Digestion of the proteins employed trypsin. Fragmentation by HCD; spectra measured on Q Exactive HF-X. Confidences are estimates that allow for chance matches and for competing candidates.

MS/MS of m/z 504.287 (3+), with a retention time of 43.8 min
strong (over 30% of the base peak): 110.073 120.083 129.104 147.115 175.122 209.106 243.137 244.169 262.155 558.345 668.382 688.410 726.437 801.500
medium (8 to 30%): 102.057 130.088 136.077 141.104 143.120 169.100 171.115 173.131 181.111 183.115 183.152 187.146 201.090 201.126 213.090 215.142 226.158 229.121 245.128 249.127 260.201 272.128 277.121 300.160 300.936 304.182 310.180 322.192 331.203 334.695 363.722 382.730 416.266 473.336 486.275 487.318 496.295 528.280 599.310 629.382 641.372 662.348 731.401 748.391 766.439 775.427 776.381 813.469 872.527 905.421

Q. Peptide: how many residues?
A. The peptide has 16 residues.

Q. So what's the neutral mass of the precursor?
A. Evaluating 3 × (m/z − 1.00728) gives 1509.839 Da.

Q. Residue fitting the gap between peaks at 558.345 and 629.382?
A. The match is alanine (A): gap 71.037, residue mass 71.037.

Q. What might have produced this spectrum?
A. EVVAEAVSPAAAAAVR (0.99)

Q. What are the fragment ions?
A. 102.057 a1, 175.122 y1, 201.126 a2, 229.121 b2, 272.128 int. AEA, 300.160 int. VAE, 310.180 b3-H2O, 363.722 y8++, 416.266 y4, 558.345 y6, 599.310 b6, 629.382 y7, 726.437 y8, 813.469 y9

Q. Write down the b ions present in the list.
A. b2 and b6.

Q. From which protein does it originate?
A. Triosephosphate isomerase (tpiA, A0A1D2K0X9, Brochothrix thermosphacta), residues 192 to 207.